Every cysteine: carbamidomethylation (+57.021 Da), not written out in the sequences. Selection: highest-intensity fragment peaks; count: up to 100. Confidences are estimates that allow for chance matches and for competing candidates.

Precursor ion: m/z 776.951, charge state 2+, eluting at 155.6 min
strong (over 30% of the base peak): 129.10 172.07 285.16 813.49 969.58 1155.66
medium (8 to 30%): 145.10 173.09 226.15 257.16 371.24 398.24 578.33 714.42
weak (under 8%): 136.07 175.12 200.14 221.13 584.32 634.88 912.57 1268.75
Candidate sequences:
* GNLLWGVVTNKPVR: moderate
* GNLIWGVVTNKPVR: very weak
The I/L forms fit the peaks equally well.
What each peak is for the first candidate: 172.07 b2 | 175.12 y1 | 226.15 internal KP | 257.16 a3 | 285.16 b3 | 371.24 y3 | 398.24 b4 | 578.33 y10 2+ | 584.32 b5 | 634.88 y11 2+ | 714.42 y6 | 813.49 y7 | 912.57 y8 | 969.58 y9 | 1155.66 y10 | 1268.75 y11

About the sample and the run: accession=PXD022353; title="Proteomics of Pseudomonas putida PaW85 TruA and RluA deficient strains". The analysed material came from Pseudomonas putida KT2440. Sample conditions: strain: PaW85 (KT2440 isogenic); material: whole cells; genotype: wild type; medium: M9 glucose + casamino acids; time: mid-log phase. Protein cleavage by trypsin. The peptides were measured on LTQ Orbitrap XL.